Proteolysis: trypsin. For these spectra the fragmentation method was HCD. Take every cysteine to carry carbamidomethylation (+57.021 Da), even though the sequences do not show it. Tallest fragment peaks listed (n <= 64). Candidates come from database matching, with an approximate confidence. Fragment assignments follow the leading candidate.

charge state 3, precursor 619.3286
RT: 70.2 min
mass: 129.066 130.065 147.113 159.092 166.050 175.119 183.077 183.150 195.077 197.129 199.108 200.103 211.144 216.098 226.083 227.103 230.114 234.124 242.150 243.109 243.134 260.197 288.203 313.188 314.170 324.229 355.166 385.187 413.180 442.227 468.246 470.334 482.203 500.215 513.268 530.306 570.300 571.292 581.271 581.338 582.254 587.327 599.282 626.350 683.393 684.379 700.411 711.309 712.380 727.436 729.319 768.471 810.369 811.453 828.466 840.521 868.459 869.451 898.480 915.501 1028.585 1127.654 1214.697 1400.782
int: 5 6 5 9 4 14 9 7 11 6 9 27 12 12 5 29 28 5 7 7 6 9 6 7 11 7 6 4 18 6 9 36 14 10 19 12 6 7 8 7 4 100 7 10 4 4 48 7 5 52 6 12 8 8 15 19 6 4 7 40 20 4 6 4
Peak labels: 175.119 [y1 +R]; 288.203 [y2 +L]; 530.306 [y4 +NQ]; 587.327 [y5 +G]; 700.411 [y6 +I]; 828.466 [y7 +Q]; 915.501 [y8 +S]; 1028.585 [y9 +L]; 1127.654 [y10 +V]; 1214.697 [y11 +S]; 230.114 [b2 +TQ]; 729.319 [b6]; 570.300 [y5-NH3]; 898.480 [y8-NH3]; 869.451 [y15-NH3²⁺]; 711.309 [b6-H2O]; 199.108 [internal-PE-CO]; 216.098 [internal-SQ]; 227.103 [internal-PE]; 242.150 [internal-QI]; 243.109 [internal-NQ]; 413.180 [internal-PEW]; 500.215 [internal-PEWS]; 599.282 [internal-PEWSV]; 159.092 [immonium W]
Best hit: TQPEWSVLSQIGNQLR
Chance of being right: 0.99
Close rivals: none
Formula: C81H130N24O26
Calculated monoisotopic mass: 1854.9588 Da
Explained intensity: 53%
Backbone bonds with an ion: 11 of 15
Stretches of unproven order: T1-Q2, P3-W5, N13-Q14